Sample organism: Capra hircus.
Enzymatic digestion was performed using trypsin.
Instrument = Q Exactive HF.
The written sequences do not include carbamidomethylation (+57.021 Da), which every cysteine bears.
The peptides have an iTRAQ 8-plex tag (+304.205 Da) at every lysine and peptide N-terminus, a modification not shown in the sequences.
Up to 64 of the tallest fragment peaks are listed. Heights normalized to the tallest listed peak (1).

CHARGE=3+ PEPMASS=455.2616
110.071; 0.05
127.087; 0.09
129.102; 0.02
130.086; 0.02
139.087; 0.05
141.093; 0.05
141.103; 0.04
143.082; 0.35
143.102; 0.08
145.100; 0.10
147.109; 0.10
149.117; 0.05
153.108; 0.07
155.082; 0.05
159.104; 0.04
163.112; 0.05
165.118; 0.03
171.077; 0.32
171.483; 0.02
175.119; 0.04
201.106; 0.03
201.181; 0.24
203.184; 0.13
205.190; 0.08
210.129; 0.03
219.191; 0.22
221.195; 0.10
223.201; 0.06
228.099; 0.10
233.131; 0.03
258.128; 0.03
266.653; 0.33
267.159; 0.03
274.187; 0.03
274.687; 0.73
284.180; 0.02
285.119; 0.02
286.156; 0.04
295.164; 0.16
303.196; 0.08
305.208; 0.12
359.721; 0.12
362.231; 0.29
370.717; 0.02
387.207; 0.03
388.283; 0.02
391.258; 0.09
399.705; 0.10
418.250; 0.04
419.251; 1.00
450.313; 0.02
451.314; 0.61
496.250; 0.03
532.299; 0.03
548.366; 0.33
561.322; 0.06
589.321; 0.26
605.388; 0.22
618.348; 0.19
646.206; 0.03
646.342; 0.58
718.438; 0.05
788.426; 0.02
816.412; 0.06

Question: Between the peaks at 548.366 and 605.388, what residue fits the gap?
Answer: Observed 57.022, residue mass 57.021, matched to glycine (G).

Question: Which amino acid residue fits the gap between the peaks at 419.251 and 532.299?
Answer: For a gap of 113.048, the match is proline (P) with oxidation, with residue mass 113.048.

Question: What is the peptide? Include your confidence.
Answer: GGP(ox)GGP(ox)GPK (90%)

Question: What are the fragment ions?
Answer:
127.087: int GP-CO
143.082: int GP(ox)-CO
155.082: int GP
171.077: int GP(ox)
228.099: int GP(ox)G
274.687: y2++
285.119: int GP(ox)GG
303.196: y3++
305.208: whole tag
359.721: y4++
362.231: b1
391.258: a2
419.251: b2
451.314: y1
532.299: b3
548.366: y2
561.322: a4
589.321: b4
605.388: y3
618.348: a5
646.342: b5
718.438: y4
816.412: b7

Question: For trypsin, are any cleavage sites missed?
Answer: It has none.

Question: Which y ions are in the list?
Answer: y1, y2, y3 and y4.

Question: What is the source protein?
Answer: Collagen type III alpha 1 chain (A0A8C2PK95), residues 733 to 741 (other genes whose proteins hold it: 1).

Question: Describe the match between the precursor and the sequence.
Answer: -6.4 ppm, based on a calculated m/z of 455.2645.